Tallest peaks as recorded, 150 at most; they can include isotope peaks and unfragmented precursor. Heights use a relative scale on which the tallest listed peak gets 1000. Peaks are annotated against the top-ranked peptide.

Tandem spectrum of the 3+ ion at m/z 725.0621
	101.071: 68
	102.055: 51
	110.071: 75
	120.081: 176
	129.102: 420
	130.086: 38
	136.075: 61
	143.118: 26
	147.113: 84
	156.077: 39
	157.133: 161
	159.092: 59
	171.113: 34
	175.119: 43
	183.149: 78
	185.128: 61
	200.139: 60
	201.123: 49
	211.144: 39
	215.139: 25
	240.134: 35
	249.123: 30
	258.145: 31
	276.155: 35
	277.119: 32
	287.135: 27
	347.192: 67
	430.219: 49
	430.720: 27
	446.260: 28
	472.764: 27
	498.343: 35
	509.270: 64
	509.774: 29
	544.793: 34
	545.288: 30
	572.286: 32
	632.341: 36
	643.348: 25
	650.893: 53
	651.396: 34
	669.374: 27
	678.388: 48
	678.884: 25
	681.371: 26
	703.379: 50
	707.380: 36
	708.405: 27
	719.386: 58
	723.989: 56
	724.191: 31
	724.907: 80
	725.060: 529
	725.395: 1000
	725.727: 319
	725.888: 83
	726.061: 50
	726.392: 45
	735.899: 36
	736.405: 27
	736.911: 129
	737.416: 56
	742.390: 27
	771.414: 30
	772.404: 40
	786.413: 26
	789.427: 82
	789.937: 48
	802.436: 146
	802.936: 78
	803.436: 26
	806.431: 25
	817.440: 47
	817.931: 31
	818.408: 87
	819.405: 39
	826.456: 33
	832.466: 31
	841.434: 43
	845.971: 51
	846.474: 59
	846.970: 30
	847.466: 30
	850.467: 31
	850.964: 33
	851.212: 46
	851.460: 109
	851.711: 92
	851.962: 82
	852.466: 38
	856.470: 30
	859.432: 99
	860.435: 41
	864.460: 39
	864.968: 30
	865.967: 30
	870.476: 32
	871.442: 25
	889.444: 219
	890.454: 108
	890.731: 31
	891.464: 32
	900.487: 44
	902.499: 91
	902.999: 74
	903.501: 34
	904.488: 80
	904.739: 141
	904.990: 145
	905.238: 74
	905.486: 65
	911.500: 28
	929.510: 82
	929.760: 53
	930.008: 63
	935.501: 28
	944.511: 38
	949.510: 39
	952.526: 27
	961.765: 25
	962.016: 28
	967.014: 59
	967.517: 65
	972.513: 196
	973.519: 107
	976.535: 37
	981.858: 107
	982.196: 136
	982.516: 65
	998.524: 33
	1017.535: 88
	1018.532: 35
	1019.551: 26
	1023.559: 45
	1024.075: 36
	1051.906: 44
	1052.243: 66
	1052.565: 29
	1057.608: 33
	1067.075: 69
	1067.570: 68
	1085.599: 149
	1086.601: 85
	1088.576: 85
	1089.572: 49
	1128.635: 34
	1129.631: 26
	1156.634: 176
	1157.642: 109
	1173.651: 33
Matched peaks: 147.113: y1; 276.155: y2; 347.192: y3; 446.260: y4; 632.341: y5; 703.379: y6; 818.408: y7; 889.444: y8; 1017.535: y9; 509.270: y9^2+; 1088.576: y10; 544.793: y10^2+; 211.144: b2; 643.348: b5; 772.404: b6; 859.432: b7; 430.219: b7^2+; 972.513: b8; 1085.599: b9; 1156.634: b10; 678.388: b12^2+; 735.899: b13^2+; 771.414: b14^2+; 864.460: b15^2+; 949.510: b17^2+; 129.102: y1-18; 130.086: y1-17; 258.145: y2-18; 871.442: y8-18; 240.134: b4-17^2+; 669.374: b12-18^2+; 904.990: b16-18^2+; 183.149: a2; 1057.608: a9; 1128.635: a10; 719.386: precursor-17^3+; 725.060: precursor^3+; 102.055: immonium E; 120.081: immonium F; 159.092: immonium W; 430.720: b7^2+ isotope; 509.774: y9^2+ isotope; 678.884: b12^2+ isotope; 725.395: precursor^3+ isotope; 725.727: precursor^3+ 2nd isotope; 726.061: precursor^3+ 3rd isotope; 736.405: b13^2+ isotope; 819.405: y7 isotope; 860.435: b7 isotope; 864.968: b15^2+ isotope; 890.454: y8 isotope; 891.464: y8 2nd isotope; 905.486: b16-18^2+ isotope; 973.519: b8 isotope; 1018.532: y9 isotope; 1086.601: b9 isotope; 1089.572: y10 isotope; 1129.631: a10 isotope; 1157.642: b10 isotope
Interpretation: (+26.02)-LAERFESLLAKADAWVAEK
Confidence: uncertain
Neutral mass: 2172.164 Da

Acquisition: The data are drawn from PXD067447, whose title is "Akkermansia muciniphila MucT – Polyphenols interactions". This one is from Akkermansia muciniphila ATCC BAA-835. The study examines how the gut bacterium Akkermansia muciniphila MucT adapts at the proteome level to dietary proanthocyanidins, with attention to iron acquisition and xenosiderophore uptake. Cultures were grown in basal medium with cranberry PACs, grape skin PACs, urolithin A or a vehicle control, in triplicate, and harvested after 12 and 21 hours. Sample conditions: strain: MucT (ATCC BAA-835); material: cells; medium: basal medium; treatment: vehicle control; time: 21 h. The sample was digested using trypsin. Recorded with HCD fragmentation (instrument: Orbitrap Exploris 480).